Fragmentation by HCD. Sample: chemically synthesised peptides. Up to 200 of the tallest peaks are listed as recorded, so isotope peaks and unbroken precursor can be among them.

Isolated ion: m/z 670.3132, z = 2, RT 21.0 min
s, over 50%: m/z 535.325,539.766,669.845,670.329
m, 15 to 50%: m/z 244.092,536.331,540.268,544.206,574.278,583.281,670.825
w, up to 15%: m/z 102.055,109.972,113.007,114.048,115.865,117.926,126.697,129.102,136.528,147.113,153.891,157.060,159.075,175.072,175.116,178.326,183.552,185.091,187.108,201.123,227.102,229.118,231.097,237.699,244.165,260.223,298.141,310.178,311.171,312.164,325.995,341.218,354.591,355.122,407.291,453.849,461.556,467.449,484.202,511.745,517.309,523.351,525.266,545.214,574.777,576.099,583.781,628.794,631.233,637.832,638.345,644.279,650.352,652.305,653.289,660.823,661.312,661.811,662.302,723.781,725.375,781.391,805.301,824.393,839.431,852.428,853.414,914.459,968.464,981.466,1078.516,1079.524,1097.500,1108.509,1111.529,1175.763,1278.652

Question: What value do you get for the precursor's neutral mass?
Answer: The expression (m/z − 1.00728) × 2 evaluates to 1338.612 Da.

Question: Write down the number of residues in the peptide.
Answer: Length: 13 residues.

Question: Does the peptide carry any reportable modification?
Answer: No reportable modification.

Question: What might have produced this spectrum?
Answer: SSSPEAMDPPPPK
Probability: 0.99
Alternative assignments: nothing close

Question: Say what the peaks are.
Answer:
- 102.055: Imm-E
- 129.102: y1-H2O
- 147.113: y1
- 157.060: b2-H2O
- 175.072: b2
- 185.091: internal SP
- 227.102: internal PE
- 244.092: b3-H2O
- 244.165: y2
- 298.141: internal PEA
- 341.218: y3
- 535.325: y5
- 536.331: y5 13C
- 539.766: y10(2+)
- 540.268: y10(2+) 13C
- 544.206: internal PEAMD
- 545.214: internal PEAMD 13C
- 574.278: y11-H2O(2+)
- 574.777: y11-H2O(2+) 13C
- 583.281: y11(2+)
- 583.781: y11(2+) 13C
- 650.352: y6
- 661.312: prec-H2O(2+)
- 661.811: prec-H2O(2+) 13C
- 781.391: y7
- 805.301: b8
- 852.428: y8
- 981.466: y9
- 1078.516: y10
- 1079.524: y10 13C

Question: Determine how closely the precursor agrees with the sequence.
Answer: m/z calculated: 670.3136. Resulting error: -0.5 ppm.

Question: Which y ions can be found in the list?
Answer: y1, y2, y3, y5, y6, y7, y8, y9, y10 and y11.

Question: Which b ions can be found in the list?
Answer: b2 and b8.

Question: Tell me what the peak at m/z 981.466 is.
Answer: The ion at m/z 981.466 is y9, corresponding to the last 9 residues (EAMDPPPPK), charge 1+.